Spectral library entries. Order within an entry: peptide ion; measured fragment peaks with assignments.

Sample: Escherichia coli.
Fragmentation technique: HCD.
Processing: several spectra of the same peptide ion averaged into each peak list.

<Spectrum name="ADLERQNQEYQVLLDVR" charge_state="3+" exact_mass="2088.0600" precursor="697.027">
<m_z>101.071 102.055 111.092 120.081 129.102 130.086 136.076 139.087 141.066 147.113 155.082 159.077 159.092 167.081 175.119 181.061 181.097 185.165 187.072 201.123 213.160 215.139 221.129 228.135 243.135 249.123 249.160 258.108 262.086 274.187 289.163 292.130 300.156 303.412 389.215 414.205 422.719 470.223 478.232 502.297 520.245 534.243 542.753 585.299 610.295 615.282 615.383 624.288 688.324 713.367 714.453 825.484 827.400 842.513 898.464 899.477 955.457 958.498 959.524 963.529 1005.571 1084.502 1134.604 1247.565</m_z>
<I>193 251 68 268 373 89 970 135 68 134 85 76 95 168 269 58 93 95 128 66 95 76 116 65 123 61 51 69 71 1000 99 224 64 150 189 124 61 56 123 348 61 137 268 87 67 61 786 115 150 104 720 144 150 487 83 107 157 136 88 601 248 498 89 187</I>
<annotation>"Q immonium" "E immonium" "" "" "" "" "Y immonium" "" "" "" "" "a(2)" "" "" "y(1)" "" "" "int VL-CO" "b(2)" "" "int VL" "" "" "int QV" "y(4)-NH3++" "" "" "int QE" "" "y(2)" "" "int YQ" "b(3)" "" "y(3)" "b(7)++" "" "" "b(8)++" "y(4)" "int EYQV" "b(9)-NH3++" "b(9)++" "b(5)" "" "b(10)-H2O++" "y(5)" "b(10)++" "b(11)++" "b(6)" "y(6)" "y(7)-NH3" "b(7)" "y(7)" "" "" "b(8)" "" "" "" "y(8)" "b(9)" "y(9)" "b(10)"</annotation>
</Spectrum>
Confidence: near certain

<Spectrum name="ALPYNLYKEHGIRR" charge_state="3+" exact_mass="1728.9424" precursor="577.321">
<m_z>120.082 129.103 130.088 136.077 147.114 157.135 175.120 185.130 185.167 199.182 213.161 216.100 226.084 233.130 244.094 261.126 299.174 303.216 315.132 319.698 343.178 355.073 357.180 375.169 448.267 470.759 475.293 494.778 510.279 515.952 529.800 533.282 538.955 547.282 552.293 582.823 586.344 595.808 634.852 638.394 643.365 652.351 685.349 707.866 716.386 716.880 717.418 724.897 730.383 753.385 756.391 764.415 764.912 765.404 773.425 800.904 809.413 827.427 846.474 917.513 941.514 988.550 1103.576 1190.613</m_z>
<I>50 274 60 46 108 738 215 268 57 39 63 55 39 230 140 84 38 139 52 75 35 59 57 94 36 81 54 67 72 629 109 36 120 56 45 36 117 182 86 43 507 156 45 44 73 94 48 448 42 80 59 44 148 114 1000 43 95 70 64 85 45 67 66 141</I>
<annotation>"" "" "" "Y immonium" "" "a(2)" "y(1)" "b(2)" "" "" "" "" "" "int PY-CO" "" "int PY" "" "" "" "y(5)++" "" "" "" "int PYN" "y(7)++" "" "" "" "" "y(12)+++" "y(8)++" "" "" "" "" "" "y(9)++" "" "y(10)-NH3++" "y(5)" "y(10)++" "" "" "" "y(11)-NH3++" "y(11)-NH3++ iso1" "" "y(11)++" "" "" "" "y(12)-H2O++" "y(12)-NH3++" "y(12)-NH3++ iso1" "y(12)++" "" "" "" "" "" "" "" "" ""</annotation>
</Spectrum>
Confidence: near certain

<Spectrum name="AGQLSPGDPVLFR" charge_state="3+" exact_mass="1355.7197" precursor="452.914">
<m_z>120.081 129.066 129.103 130.087 136.076 143.118 146.092 147.113 155.082 157.098 157.133 158.092 159.077 159.092 167.081 169.133 173.129 175.119 181.061 183.112 185.092 185.166 186.087 196.145 197.128 201.124 213.087 215.139 224.139 233.164 242.114 242.150 254.150 257.125 261.159 271.112 283.143 302.498 302.537 305.161 309.119 310.213 311.170 316.199 322.188 340.165 349.166 352.199 354.177 356.196 357.139 418.242 425.249 435.273 439.229 440.224 450.752 457.236 500.284 534.341 631.393 663.385 803.444 900.500</m_z>
<I>443 251 168 66 210 143 69 93 91 104 50 115 62 88 55 454 66 695 86 80 180 65 182 117 254 77 93 88 70 143 56 54 50 339 64 90 49 83 65 142 55 73 51 337 198 64 72 68 120 51 235 91 76 924 74 57 81 64 52 520 1000 82 104 68</I>
<annotation>"F immonium" "b(2)" "" "" "" "" "" "" "int PG" "int SP-CO" "" "y(1)-NH3" "" "" "int SP-H2O" "int PV-CO" "int LS-CO" "y(1)" "" "int LS-H2O" "int SP" "" "int GQ" "" "int PV" "int LS" "int DP" "" "" "int LF-CO" "int SPG" "int QL" "" "b(3)" "int LF" "" "" "" "" "y(2)-NH3" "" "int PVL" "" "y(5)++" "y(2)" "" "" "b(4)-H2O" "" "" "int SPGD" "y(3)-NH3" "" "y(3)" "b(5)-H2O" "" "y(8)++" "b(5)" "" "y(4)" "y(5)" "" "y(7)" "y(8)"</annotation>
</Spectrum>
Confidence: near certain